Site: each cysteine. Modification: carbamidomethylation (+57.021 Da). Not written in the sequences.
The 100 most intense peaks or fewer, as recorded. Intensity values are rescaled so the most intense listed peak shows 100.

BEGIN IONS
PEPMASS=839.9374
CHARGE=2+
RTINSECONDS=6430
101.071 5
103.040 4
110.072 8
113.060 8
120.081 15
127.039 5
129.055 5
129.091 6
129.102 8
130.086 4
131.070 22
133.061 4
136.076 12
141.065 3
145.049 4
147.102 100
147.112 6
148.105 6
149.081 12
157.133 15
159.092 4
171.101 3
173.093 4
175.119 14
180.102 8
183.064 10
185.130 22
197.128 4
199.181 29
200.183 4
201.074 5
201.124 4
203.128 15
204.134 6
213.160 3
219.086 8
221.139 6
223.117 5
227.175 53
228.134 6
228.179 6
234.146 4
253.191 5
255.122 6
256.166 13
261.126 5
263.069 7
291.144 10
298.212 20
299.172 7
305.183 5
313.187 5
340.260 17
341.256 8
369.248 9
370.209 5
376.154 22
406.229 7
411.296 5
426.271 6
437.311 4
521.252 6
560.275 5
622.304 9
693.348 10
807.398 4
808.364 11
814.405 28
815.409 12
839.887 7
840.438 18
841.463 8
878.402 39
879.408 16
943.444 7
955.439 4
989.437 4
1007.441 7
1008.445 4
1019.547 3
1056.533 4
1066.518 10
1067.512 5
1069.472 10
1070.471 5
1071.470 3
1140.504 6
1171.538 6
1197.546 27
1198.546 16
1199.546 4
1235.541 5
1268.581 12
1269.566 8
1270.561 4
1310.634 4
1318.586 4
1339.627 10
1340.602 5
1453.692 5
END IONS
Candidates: {"LLLAAGANFDATDTTGK": "very high"}
Mods: none; Backbone bonds with an ion: 15 of 16; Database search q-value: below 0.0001; Protein match: Heterokaryon incompatibility domain-containing protein (CHLRE_05g245500v5, A0A2K3DS71); Protein positions: 1311-1327; Organism: Chlamydomonas reinhardtii; Order taken from the database: none
Matched peaks: 147.112 y1, 204.134 y2, 305.183 y3, 406.229 y4, 521.252 y5, 622.304 y6, 693.348 y7, 808.364 y8, 955.439 y9, 1069.472 y10, 1140.504 y11, 1197.546 y12, 1268.581 y13, 1339.627 y14, 227.175 b2, 340.260 b3, 411.296 b4, 129.102 y1-H2O, 130.086 y1-NH3, 199.181 a2, 256.166 internal-LAA, 298.212 internal-LLA, 313.187 internal-LAAG, 369.248 internal-LLAA, 120.081 imm(F), 200.183 a2 isotope, 228.179 b2 isotope, 1070.471 y10 isotope, 1071.470 y10 2nd isotope, 1198.546 y12 isotope, 1199.546 y12 2nd isotope

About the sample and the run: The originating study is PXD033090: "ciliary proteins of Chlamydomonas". Taxon: Chlamydomonas reinhardtii. Digestion protease: trypsin. Instrument: Q Exactive HF; fragmentation: HCD.